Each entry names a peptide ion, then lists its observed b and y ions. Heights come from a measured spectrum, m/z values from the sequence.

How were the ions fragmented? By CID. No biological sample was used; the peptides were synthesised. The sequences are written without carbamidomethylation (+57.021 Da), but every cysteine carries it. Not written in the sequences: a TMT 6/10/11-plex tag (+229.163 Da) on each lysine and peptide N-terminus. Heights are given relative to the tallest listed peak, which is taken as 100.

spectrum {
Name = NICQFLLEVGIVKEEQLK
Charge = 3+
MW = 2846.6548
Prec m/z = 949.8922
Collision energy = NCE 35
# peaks
1346.734:100% "b9"
1116.174:46% "y15^2+"
1052.145:43% "y14^2+"
1196.190:40% "y16^2+"
922.069:37% "y12^2+"
617.418:34% "y3"
1005.539:34% "b6"
751.471:33% "y9^2+"
892.455:32% "b5"
1236.700:32% "b17^2+"
801.006:31% "y10^2+"
875.504:29% "y5"
1247.666:28% "b8"
987.087:27% "b13^2+"
745.386:26% "b4"
1232.761:26% "y6"
376.276:25% "y1"
746.461:25% "y4"
1118.623:20% "b7"
1501.935:18% "y9"
1331.830:17% "y7"
1180.158:16% "b16^2+"
666.419:14% "y7^2+"
865.527:14% "y11^2+"
344.213:13% "b1"
457.297:13% "b2"
489.360:11% "y2"
617.328:10% "b3"
978.611:10% "y13^2+"
1252.732:10% "y17^2+"
1403.755:10% "b10"
722.961:9% "y8^2+"
1516.839:6% "b11"
1601.004:6% "y10"
1444.914:5% "y8"
1615.908:5% "b12"
1730.046:4% "y11"
1843.130:3% "y12"
373.734:1% "y4^2+"
}

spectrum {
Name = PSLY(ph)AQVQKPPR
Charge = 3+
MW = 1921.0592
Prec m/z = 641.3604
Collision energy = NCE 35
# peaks
777.428:100% "b9^2+"
369.224:43% "y3"
874.481:39% "b11^2+"
363.745:23% "y4^2+"
477.308:19% "y6^2+"
754.913:18% "y10^2+"
798.429:17% "y11^2+"
427.774:16% "y5^2+"
770.369:15% "b4"
825.955:10% "b10^2+"
969.464:10% "b6"
854.541:9% "y5"
527.339:8% "b3"
841.406:8% "b5"
414.255:7% "b2"
698.371:7% "y9^2+"
1068.533:7% "b7"
541.338:6% "y7^2+"
576.856:6% "y8^2+"
726.482:6% "y4"
1196.591:6% "b8"
953.609:2% "y6"
272.172:1% "y2"
327.223:1% "b1"
1081.668:1% "y7"
1152.705:1% "y8"
}

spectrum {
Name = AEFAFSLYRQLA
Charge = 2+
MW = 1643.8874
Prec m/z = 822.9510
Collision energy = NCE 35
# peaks
721.885:100% "b10^2+"
657.856:96% "b9^2+"
778.427:72% "b11^2+"
648.355:68% "b4"
430.250:65% "b2"
1215.652:65% "y10"
795.424:61% "b5"
1068.584:51% "y9"
997.547:50% "y8"
882.456:48% "b6"
577.318:45% "b3"
995.540:45% "b7"
850.478:39% "y7"
1344.695:39% "y11"
1158.603:30% "b8"
650.362:23% "y5"
301.207:20% "b1"
763.446:19% "y6"
487.299:9% "y4"
1314.704:4% "b9"
499.277:2% "y8^2+"
331.198:1% "y3"
672.851:1% "y11^2+"
1442.763:1% "b10"
}

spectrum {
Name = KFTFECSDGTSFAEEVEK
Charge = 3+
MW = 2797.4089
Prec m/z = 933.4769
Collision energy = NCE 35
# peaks
737.376:100% "b8^2+"
1098.022:44% "b15^2+"
968.979:39% "b13^2+"
1033.501:37% "b14^2+"
862.472:34% "y5"
816.411:32% "b10^2+"
733.429:27% "y4"
859.927:27% "b11^2+"
1147.556:26% "b16^2+"
505.318:22% "y2"
376.276:20% "y1"
604.387:20% "y3"
1080.578:19% "y7"
1325.679:19% "y10"
765.887:18% "b9^2+"
1167.609:17% "y8"
1212.078:17% "b17^2+"
556.331:13% "b5^2+"
734.497:12% "b2"
636.347:10% "b6^2+"
844.388:10% "y13^2+"
1473.745:7% "b8"
1111.655:6% "b5"
679.863:5% "b7^2+"
835.544:5% "b3"
491.810:4% "b4^2+"
587.428:4% "b1"
1268.657:4% "y9"
1271.686:4% "b6"
418.276:3% "b3^2+"
908.909:3% "y14^2+"
982.613:3% "b4"
1440.706:3% "y11"
367.752:2% "b2^2+"
634.832:2% "y9^2+"
1032.967:2% "y16^2+"
1358.718:2% "b7"
1527.738:2% "y12"
1631.814:2% "b10"
1530.766:1% "b9"
1687.768:1% "y13"
}

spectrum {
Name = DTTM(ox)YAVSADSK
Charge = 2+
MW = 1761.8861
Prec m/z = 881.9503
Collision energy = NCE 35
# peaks
463.308:100% "y2"
1300.593:67% "b10"
736.404:44% "y5"
1027.497:26% "b7"
906.509:18% "y7"
835.472:17% "y6"
928.428:15% "b6"
578.335:12% "y3"
1069.573:12% "y8"
345.197:11% "b1"
857.391:11% "b5"
649.372:9% "y4"
446.245:8% "b2"
1418.703:8% "y11"
547.292:7% "b3"
694.328:6% "b4"
1216.608:6% "y9"
376.276:5% "y1"
1114.529:4% "b8"
1387.625:4% "b11"
1185.566:3% "b9"
1317.656:2% "y10"
418.240:1% "y6^2+"
}

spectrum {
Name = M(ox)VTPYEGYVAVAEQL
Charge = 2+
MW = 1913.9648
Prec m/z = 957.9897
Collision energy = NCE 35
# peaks
1455.739:100% "b11"
1285.634:66% "b9"
729.414:62% "y7"
577.322:40% "b3"
1356.671:40% "b10"
892.477:38% "y8"
1338.658:36% "y12"
460.240:32% "y4"
1186.565:32% "b8"
1526.776:30% "b12"
630.346:28% "y6"
1023.502:24% "b7"
1655.819:24% "b13"
837.438:18% "b5"
559.309:16% "y5"
966.480:16% "b6"
476.274:12% "b2"
1439.705:12% "y13"
1078.542:8% "y10"
389.203:6% "y3"
377.206:4% "b1"
}

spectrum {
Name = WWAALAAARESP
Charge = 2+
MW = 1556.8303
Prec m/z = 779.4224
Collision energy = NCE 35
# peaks
721.891:100% "b11^2+"
1142.595:41% "y11"
678.375:33% "b10^2+"
744.403:32% "b4"
613.853:31% "b9^2+"
956.516:29% "y10"
701.358:28% "y7"
416.250:24% "b1"
602.329:24% "b2"
673.366:23% "b3"
857.487:19% "b5"
885.479:18% "y9"
928.524:17% "b6"
814.442:14% "y8"
630.321:13% "y6"
999.561:11% "b7"
559.283:9% "y5"
1070.599:6% "b8"
478.762:4% "y10^2+"
488.246:3% "y4"
571.801:3% "y11^2+"
1442.774:1% "b11"
}